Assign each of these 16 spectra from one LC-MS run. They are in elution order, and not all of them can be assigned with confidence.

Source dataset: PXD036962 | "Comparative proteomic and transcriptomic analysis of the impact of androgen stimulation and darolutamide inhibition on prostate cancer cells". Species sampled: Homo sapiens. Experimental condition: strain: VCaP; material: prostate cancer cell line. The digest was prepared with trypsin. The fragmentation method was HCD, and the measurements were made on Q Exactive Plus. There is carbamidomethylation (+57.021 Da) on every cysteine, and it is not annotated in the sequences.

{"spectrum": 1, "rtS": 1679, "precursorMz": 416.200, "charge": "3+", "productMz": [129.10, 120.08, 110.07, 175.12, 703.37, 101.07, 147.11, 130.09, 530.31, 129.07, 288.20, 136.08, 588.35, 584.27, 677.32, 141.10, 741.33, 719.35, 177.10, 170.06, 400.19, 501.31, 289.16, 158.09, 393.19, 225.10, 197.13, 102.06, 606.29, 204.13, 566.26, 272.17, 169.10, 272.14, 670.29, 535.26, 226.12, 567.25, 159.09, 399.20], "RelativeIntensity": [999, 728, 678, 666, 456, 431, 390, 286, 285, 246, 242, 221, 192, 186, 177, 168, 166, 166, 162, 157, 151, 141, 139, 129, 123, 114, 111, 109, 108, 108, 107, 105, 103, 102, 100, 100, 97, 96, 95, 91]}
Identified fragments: 147.11 y1, 204.13 y2, 670.29 y5, 741.33 y6, 567.25 y10²⁺, 289.16 b6²⁺, 129.10 y1-H2O, 130.09 y1-NH3, 606.29 y5-CH4SO, 677.32 y6-CH4SO, 535.26 y10-CH4SO²⁺, 393.19 internal-PASH, 110.07 imm H, 159.09 imm W
Call: LPASHATW[Dioxidation]M[Oxidation]GK
Assignment confidence: highly likely, 85%
Share of listed intensity explained: 39%
Precursor neutral mass: 1245.578 Da

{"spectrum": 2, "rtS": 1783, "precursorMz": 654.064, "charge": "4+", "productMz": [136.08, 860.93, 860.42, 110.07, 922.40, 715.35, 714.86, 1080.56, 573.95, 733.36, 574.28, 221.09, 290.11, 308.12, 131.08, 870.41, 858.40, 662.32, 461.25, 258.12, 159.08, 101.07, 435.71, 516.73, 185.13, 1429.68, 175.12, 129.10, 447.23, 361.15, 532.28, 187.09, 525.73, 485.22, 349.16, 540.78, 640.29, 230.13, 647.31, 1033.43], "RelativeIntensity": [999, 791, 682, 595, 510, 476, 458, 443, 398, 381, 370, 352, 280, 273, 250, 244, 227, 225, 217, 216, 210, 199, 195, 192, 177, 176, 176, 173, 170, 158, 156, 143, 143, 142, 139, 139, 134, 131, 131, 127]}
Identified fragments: 175.12 y1, 447.23 y4, 662.32 y6, 733.36 y7, 870.41 y8, 435.71 y8²⁺, 1080.56 y10, 540.78 y10²⁺, 714.86 y13²⁺, 860.42 y16²⁺, 573.95 y16³⁺, 221.09 b2, 308.12 b3, 715.35 y7-H2O, 290.11 b3-H2O, 361.15 b4-H2O, 131.08 internal-SA-CO, 159.08 internal-SA, 185.13 internal-AL, 349.16 internal-HPN, 101.07 imm Q, 110.07 imm H, 136.08 imm Y, 860.93 y16²⁺ iso1
Call: YGSALASAGDPGHPNHPLHASQNSAR with an M+1 precursor
Assignment confidence: highly likely, 85%
Share of listed intensity explained: 73%
Precursor neutral mass: 2612.227 Da (M+1 peak)

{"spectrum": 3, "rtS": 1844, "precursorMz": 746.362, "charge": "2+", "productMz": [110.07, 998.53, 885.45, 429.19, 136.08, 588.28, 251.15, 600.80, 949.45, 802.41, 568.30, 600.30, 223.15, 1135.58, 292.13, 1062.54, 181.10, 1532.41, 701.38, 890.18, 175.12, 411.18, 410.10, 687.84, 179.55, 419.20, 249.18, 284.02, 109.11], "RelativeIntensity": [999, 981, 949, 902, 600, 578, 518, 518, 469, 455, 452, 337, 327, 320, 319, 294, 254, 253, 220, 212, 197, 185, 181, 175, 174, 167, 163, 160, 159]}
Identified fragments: 175.12 y1, 588.28 y5, 701.38 y6, 802.41 y7, 949.45 y8, 1062.54 y9, 600.30 y10²⁺, 292.13 b2, 429.19 b3, 885.45 y8-CH4SO, 568.30 y10-CH4SO²⁺, 411.18 b3-H2O, 223.15 internal-HL-CO, 251.15 internal-HL, 110.07 imm H, 136.08 imm Y, 600.80 y10²⁺ iso1
Call: YQHLM[Oxidation]TINANNR with an M+1 precursor
Assignment confidence: almost certain, 99%
Share of listed intensity explained: 72%
Precursor neutral mass: 1490.709 Da (M+1 peak)

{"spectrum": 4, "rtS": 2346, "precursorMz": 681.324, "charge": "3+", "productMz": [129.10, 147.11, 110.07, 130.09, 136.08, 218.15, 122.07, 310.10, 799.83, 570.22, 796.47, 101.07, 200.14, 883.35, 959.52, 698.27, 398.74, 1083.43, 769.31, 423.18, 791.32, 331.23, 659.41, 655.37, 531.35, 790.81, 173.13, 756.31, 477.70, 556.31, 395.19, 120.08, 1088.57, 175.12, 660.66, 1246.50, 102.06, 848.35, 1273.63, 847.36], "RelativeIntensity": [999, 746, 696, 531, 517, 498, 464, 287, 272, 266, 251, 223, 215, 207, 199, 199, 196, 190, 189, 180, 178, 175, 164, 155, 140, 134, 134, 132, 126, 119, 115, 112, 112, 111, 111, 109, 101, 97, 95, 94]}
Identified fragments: 147.11 y1, 218.15 y2, 331.23 y3, 531.35 y5, 659.41 y6, 796.47 y7, 398.74 y7²⁺, 959.52 y8, 1088.57 y9, 570.22 b4, 698.27 b5, 769.31 b6, 883.35 b7, 477.70 b8²⁺, 1083.43 b9, 1246.50 b10, 756.31 b12²⁺, 799.83 b13²⁺, 129.10 y1-H2O, 130.09 y1-NH3, 200.14 y2-H2O, 790.81 b13-H2O²⁺, 791.32 b13-NH3²⁺, 847.36 b14-H2O²⁺, 101.07 imm Q, 102.06 imm E, 110.07 imm H, 136.08 imm Y
Call: [Formyl]-HCIMQANAEYHQSILAK
Assignment confidence: more likely than not, 75%
Precursor neutral mass: 2040.950 Da

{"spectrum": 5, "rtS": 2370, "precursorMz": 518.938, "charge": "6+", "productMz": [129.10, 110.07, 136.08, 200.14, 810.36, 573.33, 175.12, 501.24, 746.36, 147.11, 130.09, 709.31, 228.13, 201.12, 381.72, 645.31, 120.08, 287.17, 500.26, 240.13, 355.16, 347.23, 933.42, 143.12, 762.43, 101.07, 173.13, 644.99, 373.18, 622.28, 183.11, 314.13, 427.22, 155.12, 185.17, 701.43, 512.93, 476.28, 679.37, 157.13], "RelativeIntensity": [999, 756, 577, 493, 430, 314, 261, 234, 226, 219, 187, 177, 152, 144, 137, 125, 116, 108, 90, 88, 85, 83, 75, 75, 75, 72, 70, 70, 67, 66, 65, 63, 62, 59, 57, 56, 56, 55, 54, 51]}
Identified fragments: 147.11 y1, 347.23 y3, 476.28 y4, 573.33 y5, 287.17 y5²⁺, 129.10 y1-H2O, 130.09 y1-NH3, 240.13 b2-H2O, 355.16 b3-H2O, 314.13 internal-PES, 427.22 internal-PESL, 101.07 imm Q, 110.07 imm H, 136.08 imm Y
Call: EKDLAVHQTGHNSGVIHSGIYYKPESLK with an M+1 precursor
Assignment confidence: about even, 55%
Precursor neutral mass: 3107.584 Da (M+1 peak)

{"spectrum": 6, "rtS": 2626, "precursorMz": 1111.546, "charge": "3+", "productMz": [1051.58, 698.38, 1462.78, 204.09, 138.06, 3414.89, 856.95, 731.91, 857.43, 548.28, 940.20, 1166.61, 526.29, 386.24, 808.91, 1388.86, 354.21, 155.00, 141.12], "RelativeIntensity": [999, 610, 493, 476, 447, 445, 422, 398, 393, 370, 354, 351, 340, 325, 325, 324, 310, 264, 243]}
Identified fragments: 386.24 y4, 698.38 y7, 1051.58 y10, 526.29 y10²⁺, 1462.78 y14, 731.91 y14²⁺, 354.21 internal-PQK
Call: ATSPLCTSTASM[Oxidation]VSSSPSTPSNIPQKPSQPAAK with an M+1 precursor
Assignment confidence: about even, 60%
Precursor neutral mass: 3331.616 Da (M+1 peak)

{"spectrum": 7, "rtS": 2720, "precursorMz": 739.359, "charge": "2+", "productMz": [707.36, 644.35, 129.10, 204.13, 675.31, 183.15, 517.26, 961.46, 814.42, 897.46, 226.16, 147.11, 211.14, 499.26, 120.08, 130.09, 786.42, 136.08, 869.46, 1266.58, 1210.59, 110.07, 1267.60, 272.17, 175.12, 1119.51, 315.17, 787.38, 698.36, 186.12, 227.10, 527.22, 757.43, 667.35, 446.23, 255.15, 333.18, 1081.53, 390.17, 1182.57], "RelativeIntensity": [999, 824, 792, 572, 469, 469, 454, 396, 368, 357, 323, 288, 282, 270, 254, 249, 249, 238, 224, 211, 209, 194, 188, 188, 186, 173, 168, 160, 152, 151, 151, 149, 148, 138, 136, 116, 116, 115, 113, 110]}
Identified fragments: 147.11 y1, 204.13 y2, 333.18 y3, 517.26 y5, 499.26 b4, 667.35 b6, 814.42 b7, 961.46 b8, 129.10 y1-H2O, 130.09 y1-NH3, 186.12 y2-H2O, 897.46 b8-CH4SO, 1210.59 b11-CH4SO, 1267.60 b12-CH4SO, 315.17 a3, 786.42 a7, 707.36 parent-CH4SO²⁺, 120.08 imm F
Call: [Formyl]-LSNRPAFM[Oxidation]PSEGK
Assignment confidence: about even, 60%
Next best: [Formyl]-ISNRPAFM[Oxidation]PSEGK (less likely, 30%)
Precursor neutral mass: 1476.703 Da

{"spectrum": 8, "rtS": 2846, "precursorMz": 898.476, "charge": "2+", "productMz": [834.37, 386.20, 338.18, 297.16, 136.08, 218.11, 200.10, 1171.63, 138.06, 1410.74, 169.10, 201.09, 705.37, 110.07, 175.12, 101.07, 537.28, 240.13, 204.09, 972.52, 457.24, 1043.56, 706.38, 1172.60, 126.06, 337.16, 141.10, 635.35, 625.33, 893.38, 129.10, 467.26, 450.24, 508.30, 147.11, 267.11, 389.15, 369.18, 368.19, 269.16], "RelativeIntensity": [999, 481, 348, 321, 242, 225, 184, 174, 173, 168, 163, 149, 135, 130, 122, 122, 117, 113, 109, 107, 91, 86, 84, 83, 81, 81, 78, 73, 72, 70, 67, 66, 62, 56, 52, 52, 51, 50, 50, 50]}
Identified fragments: 218.11 y2, 386.20 y4, 457.24 y5, 625.33 y7, 200.10 b2, 337.16 b3, 450.24 b4, 537.28 b5, 705.37 b7, 972.52 b10, 1043.56 b11, 1171.63 b12, 1410.74 b15, 201.09 y2-NH3, 368.19 y4-H2O, 369.18 y4-NH3, 240.13 internal-PAA, 297.16 internal-AQP, 338.18 internal-HLS, 467.26 internal-PGLAQ, 101.07 imm Q, 110.07 imm H
Call: AQHLSPAPGLAQPAAPAQA
Assignment confidence: almost certain, 99%
Share of listed intensity explained: 56%
Precursor neutral mass: 1794.937 Da
Termini: one end was not made by the enzyme

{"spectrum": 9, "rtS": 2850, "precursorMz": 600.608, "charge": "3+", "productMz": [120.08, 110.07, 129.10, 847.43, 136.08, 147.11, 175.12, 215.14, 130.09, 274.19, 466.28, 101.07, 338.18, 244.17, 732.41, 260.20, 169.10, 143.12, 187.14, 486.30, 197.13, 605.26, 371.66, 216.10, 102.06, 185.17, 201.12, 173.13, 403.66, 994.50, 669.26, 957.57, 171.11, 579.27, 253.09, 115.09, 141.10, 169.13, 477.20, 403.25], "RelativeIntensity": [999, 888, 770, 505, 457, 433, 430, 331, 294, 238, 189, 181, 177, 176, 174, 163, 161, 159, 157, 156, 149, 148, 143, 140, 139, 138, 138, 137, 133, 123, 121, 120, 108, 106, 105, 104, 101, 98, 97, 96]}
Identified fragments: 147.11 y1, 244.17 y2, 669.26 y5, 403.66 y6²⁺, 477.20 y7²⁺, 403.25 b3, 732.41 b6, 847.43 b7, 994.50 b8, 129.10 y1-H2O, 130.09 y1-NH3, 605.26 y5-CH4SO, 371.66 y6-CH4SO²⁺, 120.08 b2-NH3²⁺, 579.27 parent-CH4SO³⁺, 187.14 internal-IT-CO, 197.13 internal-IT-H2O, 215.14 internal-IT, 253.09 internal-HD, 110.07 imm H
Call: RVFITDDFHDM[Dioxidation]M[Oxidation]PK
Assignment confidence: highly likely, 90%
Share of listed intensity explained: 63%
Precursor neutral mass: 1798.802 Da

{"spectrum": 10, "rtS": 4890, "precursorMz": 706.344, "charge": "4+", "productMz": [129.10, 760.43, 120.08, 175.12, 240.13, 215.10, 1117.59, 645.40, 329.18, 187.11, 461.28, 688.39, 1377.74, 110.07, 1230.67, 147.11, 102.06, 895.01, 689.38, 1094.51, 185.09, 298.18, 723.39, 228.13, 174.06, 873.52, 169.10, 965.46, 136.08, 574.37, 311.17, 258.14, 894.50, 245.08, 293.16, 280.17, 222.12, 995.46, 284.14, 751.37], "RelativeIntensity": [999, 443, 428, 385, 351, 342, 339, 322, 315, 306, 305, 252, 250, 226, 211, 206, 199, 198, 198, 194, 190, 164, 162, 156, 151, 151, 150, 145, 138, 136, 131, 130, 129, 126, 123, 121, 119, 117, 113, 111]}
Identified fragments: 147.11 y1, 215.10 b2, 965.46 b9, 1094.51 b10, 129.10 y1-H2O, 187.11 a2, 102.06 imm E, 110.07 imm H
Call: VDTVNHLADELINSGHSDAATIAEW[Oxidation]K
Assignment confidence: less likely, 30%
Precursor neutral mass: 2821.347 Da

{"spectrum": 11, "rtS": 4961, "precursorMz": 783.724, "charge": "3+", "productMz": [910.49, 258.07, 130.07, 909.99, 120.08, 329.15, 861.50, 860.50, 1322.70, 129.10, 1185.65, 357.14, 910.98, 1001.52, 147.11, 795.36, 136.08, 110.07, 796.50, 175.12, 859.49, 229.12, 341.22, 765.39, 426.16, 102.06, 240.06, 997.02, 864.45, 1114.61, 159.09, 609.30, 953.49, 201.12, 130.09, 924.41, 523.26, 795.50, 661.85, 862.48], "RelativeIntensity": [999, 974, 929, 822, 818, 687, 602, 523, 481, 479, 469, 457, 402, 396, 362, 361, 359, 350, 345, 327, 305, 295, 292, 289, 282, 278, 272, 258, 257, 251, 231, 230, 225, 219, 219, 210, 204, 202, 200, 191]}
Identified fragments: 175.12 y1, 523.26 y5, 765.39 y7, 864.45 y8, 1001.52 y9, 1114.61 y10, 1185.65 y11, 1322.70 y12, 661.85 y12²⁺, 909.99 y18²⁺, 953.49 y19²⁺, 997.02 y20²⁺, 258.07 b2, 357.14 b3, 240.06 b2-H2O, 426.16 b4-H2O, 329.15 a3, 102.06 imm E, 110.07 imm H, 120.08 imm F, 910.49 y18²⁺ iso1
Call: [Formyl]-DNVSSPGGATIHALHVLESGGFR
Assignment confidence: highly likely, 85%
Share of listed intensity explained: 58%
Precursor neutral mass: 2348.150 Da

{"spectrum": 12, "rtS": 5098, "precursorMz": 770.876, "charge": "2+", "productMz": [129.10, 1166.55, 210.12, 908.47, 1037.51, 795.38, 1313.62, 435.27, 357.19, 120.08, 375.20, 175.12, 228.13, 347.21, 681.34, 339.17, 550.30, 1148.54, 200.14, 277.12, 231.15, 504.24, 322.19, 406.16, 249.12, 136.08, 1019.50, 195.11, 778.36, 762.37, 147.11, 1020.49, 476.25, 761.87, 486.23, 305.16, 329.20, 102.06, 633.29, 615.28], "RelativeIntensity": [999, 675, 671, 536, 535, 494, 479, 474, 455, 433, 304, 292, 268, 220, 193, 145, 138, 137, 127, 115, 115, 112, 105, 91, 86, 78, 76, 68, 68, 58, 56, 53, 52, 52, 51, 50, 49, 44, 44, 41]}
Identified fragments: 175.12 y1, 322.19 y2, 435.27 y3, 550.30 y4, 681.34 y5, 795.38 y6, 908.47 y7, 1037.51 y8, 1166.55 y9, 1313.62 y10, 228.13 b2, 375.20 b3, 504.24 b4, 633.29 b5, 305.16 y2-NH3, 778.36 y6-NH3, 1019.50 y8-H2O, 1020.49 y8-NH3, 1148.54 y9-H2O, 210.12 b2-H2O, 357.19 b3-H2O, 486.23 b4-H2O, 615.28 b5-H2O, 200.14 a2, 347.21 a3, 476.25 a4, 761.87 parent-H2O²⁺, 762.37 parent-NH3²⁺, 249.12 internal-FE-CO, 277.12 internal-FE, 406.16 internal-FEE, 102.06 imm E, 120.08 imm F
Call: [Formyl]-AKFEELNMDLFR
Assignment confidence: highly likely, 90%
Share of listed intensity explained: 83%
Precursor neutral mass: 1539.737 Da

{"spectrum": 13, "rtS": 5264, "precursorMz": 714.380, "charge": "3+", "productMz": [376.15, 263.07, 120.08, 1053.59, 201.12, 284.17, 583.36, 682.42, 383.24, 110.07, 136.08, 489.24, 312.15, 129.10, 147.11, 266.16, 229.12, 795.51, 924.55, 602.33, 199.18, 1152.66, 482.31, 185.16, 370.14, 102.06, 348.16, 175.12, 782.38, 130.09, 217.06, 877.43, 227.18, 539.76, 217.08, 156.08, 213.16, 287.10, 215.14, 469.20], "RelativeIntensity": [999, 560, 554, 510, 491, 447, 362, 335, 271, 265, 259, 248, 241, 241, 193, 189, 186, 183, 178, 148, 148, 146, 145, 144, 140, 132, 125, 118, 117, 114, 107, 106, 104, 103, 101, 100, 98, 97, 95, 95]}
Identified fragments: 147.11 y1, 284.17 y2, 383.24 y3, 482.31 y4, 583.36 y5, 682.42 y6, 795.51 y7, 924.55 y8, 1053.59 y9, 1152.66 y10, 263.07 b2, 376.15 b3, 489.24 b4, 602.33 b5, 129.10 y1-H2O, 130.09 y1-NH3, 266.16 y2-H2O, 312.15 b3-CH4SO, 348.16 a3, 185.16 internal-LV-CO, 199.18 internal-IL-CO, 201.12 internal-TV, 213.16 internal-LV, 227.18 internal-IL, 229.12 internal-DI, 287.10 internal-N[Deamidated]GN, 102.06 imm E, 110.07 imm H
Call: M[Oxidation]DILLN[Deamidated]GNTVEELVTVVHK
Assignment confidence: about even, 60%
Next best: M[Oxidation]DILLNGNTVEELVTVVHK with an M+1 precursor (less likely, 25%); M[Oxidation]DILLNGN[Deamidated]TVEELVTVVHK (less likely, 10%)
Precursor neutral mass: 2140.118 Da

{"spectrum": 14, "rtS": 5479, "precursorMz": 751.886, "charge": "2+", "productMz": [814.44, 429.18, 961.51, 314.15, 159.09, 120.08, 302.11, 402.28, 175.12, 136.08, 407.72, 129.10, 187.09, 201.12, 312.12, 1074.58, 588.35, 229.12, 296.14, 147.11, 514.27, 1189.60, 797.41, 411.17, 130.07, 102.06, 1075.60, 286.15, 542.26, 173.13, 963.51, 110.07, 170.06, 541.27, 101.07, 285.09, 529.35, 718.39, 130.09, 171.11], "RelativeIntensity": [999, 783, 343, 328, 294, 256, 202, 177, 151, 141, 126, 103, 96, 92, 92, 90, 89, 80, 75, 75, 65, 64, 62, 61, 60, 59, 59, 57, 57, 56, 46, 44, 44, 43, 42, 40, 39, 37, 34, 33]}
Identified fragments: 175.12 y1, 402.28 y3, 588.35 y5, 814.44 y7, 407.72 y7²⁺, 961.51 y8, 314.15 b2, 429.18 b3, 542.26 b4, 797.41 y7-NH3, 296.14 b2-H2O, 411.17 b3-H2O, 286.15 a2, 514.27 a4, 201.12 internal-DL-CO, 229.12 internal-DL, 302.11 internal-WD, 102.06 imm E, 120.08 imm F, 159.09 imm W
Call: [Formyl]-VWDLFPEADKVR
Assignment confidence: highly likely, 85%
Share of listed intensity explained: 78%
Precursor neutral mass: 1501.757 Da

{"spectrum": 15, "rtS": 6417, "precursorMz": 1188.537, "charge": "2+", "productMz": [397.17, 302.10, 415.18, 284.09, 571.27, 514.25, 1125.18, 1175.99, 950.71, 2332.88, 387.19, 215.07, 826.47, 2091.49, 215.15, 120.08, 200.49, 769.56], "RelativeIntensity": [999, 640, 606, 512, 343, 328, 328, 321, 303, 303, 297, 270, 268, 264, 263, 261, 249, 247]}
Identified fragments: 215.07 b2, 302.10 b3, 415.18 b4, 514.25 b5, 571.27 b6, 284.09 b3-H2O, 397.17 b4-H2O, 387.19 a4, 120.08 imm F
Call: [Formyl]-DASIVGFFDDSFSEAHSEFLK
Assignment confidence: about even, 40%
Precursor neutral mass: 2375.059 Da

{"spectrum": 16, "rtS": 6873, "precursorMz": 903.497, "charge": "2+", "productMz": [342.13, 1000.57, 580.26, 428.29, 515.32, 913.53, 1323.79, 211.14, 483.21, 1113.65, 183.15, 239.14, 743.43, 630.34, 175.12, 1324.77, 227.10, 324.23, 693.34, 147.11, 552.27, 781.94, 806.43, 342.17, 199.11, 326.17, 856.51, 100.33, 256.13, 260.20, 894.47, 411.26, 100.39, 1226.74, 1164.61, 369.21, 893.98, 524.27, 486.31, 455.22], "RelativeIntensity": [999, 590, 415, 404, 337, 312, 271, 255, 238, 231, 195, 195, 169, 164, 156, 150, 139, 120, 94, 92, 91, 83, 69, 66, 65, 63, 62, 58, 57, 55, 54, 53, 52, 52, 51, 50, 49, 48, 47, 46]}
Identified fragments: 147.11 y1, 260.20 y2, 428.29 y4, 515.32 y5, 630.34 y6, 743.43 y7, 856.51 y8, 913.53 y9, 1000.57 y10, 1113.65 y11, 1226.74 y12, 1323.79 y13, 239.14 b2, 483.21 b4, 580.26 b5, 693.34 b6, 806.43 b7, 411.26 y4-NH3, 211.14 a2, 455.22 a4, 199.11 internal-PE-CO, 227.10 internal-PE, 256.13 internal-SPA, 324.23 internal-PLL, 326.17 internal-DPL, 342.13 internal-PED, 369.21 internal-SPAL
Call: [Formyl]-LPEDPLLSGLLDSPALK
Assignment confidence: highly likely, 85%
Share of listed intensity explained: 84%
Precursor neutral mass: 1804.979 Da